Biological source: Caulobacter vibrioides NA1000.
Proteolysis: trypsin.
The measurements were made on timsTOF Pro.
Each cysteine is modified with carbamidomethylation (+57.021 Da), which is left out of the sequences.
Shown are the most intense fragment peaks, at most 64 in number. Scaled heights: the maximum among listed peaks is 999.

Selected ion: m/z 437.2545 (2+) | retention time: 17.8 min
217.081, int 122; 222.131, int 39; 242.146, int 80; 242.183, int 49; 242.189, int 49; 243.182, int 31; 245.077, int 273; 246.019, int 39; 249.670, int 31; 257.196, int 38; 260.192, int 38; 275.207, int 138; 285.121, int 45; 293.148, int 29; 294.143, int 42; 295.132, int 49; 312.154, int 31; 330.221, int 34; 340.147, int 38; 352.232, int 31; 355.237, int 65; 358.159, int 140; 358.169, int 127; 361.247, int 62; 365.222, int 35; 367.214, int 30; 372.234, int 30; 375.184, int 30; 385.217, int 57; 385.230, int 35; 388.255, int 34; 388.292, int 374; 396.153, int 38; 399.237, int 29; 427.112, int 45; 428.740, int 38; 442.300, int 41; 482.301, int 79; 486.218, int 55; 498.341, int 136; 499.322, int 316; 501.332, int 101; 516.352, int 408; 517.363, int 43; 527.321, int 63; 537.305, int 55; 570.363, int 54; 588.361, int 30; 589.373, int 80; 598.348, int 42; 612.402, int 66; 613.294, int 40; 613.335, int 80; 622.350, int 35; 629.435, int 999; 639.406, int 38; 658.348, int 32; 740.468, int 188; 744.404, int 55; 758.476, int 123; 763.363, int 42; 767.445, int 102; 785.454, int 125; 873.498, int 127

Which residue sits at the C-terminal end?
Lysine, symbol K.

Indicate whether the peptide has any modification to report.
No.

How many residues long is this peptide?
Residues: 7.

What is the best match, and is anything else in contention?
DELQLKK
Match confidence: confident, 99%
Competing matches: nothing close

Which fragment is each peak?
629.435 = y5 | 516.352 = y4 | 388.292 = y3 | 499.322 = y4-NH3 | 245.077 = b2 | 740.468 = y6-H2O | 358.159 = b3 | 275.207 = y2 | 498.341 = y4-H2O | 873.498 = precursor | 758.476 = y6 | 217.081 = a2 | 612.402 = y5-NH3 | 486.218 = b4 | 340.147 = b3-H2O | 257.196 = y2-H2O | 428.740 = precursor-NH3²⁺

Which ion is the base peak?
m/z 629.435, ion y5, the last 5 residues (LQLKK), charge 1+.